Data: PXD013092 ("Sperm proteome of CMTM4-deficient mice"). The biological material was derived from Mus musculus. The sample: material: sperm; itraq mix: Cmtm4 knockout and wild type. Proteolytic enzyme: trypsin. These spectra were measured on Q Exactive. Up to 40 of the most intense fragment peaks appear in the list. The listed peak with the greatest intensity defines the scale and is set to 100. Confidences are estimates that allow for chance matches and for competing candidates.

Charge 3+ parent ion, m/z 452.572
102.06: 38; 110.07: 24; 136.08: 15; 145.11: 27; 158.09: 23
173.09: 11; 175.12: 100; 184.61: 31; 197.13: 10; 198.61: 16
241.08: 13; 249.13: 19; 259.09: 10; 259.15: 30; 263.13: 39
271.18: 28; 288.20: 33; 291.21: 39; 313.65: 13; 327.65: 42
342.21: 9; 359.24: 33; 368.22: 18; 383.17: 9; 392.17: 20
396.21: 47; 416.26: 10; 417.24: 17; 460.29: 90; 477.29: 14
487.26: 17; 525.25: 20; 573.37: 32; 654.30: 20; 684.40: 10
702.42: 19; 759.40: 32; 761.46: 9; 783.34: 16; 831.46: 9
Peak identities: 175.12 -> y(1) +R; 288.20 -> y(2) +L; 359.24 -> y(3) +A; 460.29 -> y(4) +T; 573.37 -> y(5) +I; 702.42 -> y(6) +E; 831.46 -> y(7) +E; 259.15 -> b(1) +[iTRAQ4plex]-N; 396.21 -> b(2) +H; 198.61 -> b(2)++; 525.25 -> b(3) +E; 263.13 -> b(3)++; 654.30 -> b(4) +E; 327.65 -> b(4)++; 783.34 -> b(5) +E; 392.17 -> b(5)++; 158.09 -> y(1)-NH3; 271.18 -> y(2)-NH3; 342.21 -> y(3)-NH3; 684.40 -> y(6)-H2O; 383.17 -> b(5)-H2O++; 368.22 -> a(2); 173.09 -> internal-TA; 241.08 -> internal-EE-H2O; 259.09 -> internal-EE; 102.06 -> imm. E; 110.07 -> imm. H; 145.11 -> intact tag
Putative peptide: [iTRAQ4plex]-NHEEEITALR
Reliability: 0.99
Mods: an iTRAQ 4-plex tag on the N-terminus; Theoretical neutral mass: 1354.6963 Da; Share of listed intensity explained: 78%; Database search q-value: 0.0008; From protein: Keratin, type I cytoskeletal 19 (Krt19, P19001); Precursor neutral mass: 1354.694 Da